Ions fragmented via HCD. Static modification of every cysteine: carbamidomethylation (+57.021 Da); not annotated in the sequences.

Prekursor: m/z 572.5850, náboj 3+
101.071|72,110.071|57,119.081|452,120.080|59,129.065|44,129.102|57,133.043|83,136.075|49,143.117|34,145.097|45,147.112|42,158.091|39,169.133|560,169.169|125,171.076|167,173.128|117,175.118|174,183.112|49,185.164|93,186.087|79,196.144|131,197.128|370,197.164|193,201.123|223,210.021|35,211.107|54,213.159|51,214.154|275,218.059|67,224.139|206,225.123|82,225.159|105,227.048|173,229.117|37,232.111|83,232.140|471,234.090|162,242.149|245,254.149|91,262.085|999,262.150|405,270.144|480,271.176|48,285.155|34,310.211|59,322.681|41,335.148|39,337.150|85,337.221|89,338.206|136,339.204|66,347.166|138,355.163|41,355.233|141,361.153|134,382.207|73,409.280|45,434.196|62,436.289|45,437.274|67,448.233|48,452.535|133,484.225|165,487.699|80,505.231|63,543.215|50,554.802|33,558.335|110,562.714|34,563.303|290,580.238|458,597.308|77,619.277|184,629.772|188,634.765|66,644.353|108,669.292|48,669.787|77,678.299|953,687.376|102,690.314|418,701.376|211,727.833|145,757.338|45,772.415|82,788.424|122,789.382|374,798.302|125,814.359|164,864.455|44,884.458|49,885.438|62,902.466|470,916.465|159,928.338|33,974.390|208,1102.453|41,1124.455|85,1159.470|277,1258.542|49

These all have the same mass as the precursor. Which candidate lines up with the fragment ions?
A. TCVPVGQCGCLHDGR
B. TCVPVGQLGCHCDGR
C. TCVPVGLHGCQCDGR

TCVPVGQCGCLHDGR, labeled A. Count of matched b and y ions: 18 for A, 14 for B and 13 for C.

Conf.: firm
Peak labels:
101.071: imm. Q
110.071: imm. H
133.043: imm. C(cam)
158.091: y1-NH3+
175.118: y1+
232.140: y2+
234.090: a2+
254.149: int(PVG)
262.085: b2+
285.155: int(VGQ)
347.166: y3+
361.153: b3+
382.207: int(PVGQ)
452.535: y12+++
484.225: y4+
487.699: y8++
543.215: y9-NH3++
580.238: y10++
597.308: y5+
629.772: y11++
669.292: y12-H2O++
669.787: y12-NH3++
678.299: y12++
727.833: y13++
757.338: y6+
814.359: y7+
974.390: y8+
1102.453: y9+
1159.470: y10+
1258.542: y11+